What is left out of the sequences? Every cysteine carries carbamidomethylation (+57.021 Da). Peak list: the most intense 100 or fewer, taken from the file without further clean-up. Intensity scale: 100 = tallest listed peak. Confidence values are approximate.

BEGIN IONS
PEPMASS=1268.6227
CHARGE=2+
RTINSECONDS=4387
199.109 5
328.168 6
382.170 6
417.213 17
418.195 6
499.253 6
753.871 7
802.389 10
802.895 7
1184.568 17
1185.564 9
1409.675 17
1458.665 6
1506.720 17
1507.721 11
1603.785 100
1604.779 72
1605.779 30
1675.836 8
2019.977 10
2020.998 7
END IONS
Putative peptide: VSTASAPTFAPPPGAPMSFADIFEK 0.60
Explained peaks: 199.11 is int(PT); 417.21 is int(APTF); 499.25 is b6-H2O; 753.87 is y14++; 802.39 is y15++; 802.90 is y15++ isotope; 1184.57 is y10; 1185.56 is y10 isotope; 1409.68 is y13; 1506.72 is y14; 1507.72 is y14 isotope; 1603.79 is y15; 1604.78 is y15 isotope; 1605.78 is y15 2nd isotope; 2019.98 is y19

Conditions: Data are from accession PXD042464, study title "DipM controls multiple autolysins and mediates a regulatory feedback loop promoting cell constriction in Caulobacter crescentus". The specimen is from Caulobacter vibrioides. Sample conditions: strain: NA1000 derivative; material: cells; extract: anti-FLAG co-immunoprecipitation after formaldehyde crosslinking. The peptides come from proteins digested with trypsin. The fragmentation method was HCD, and the measurements were made on Q Exactive Plus.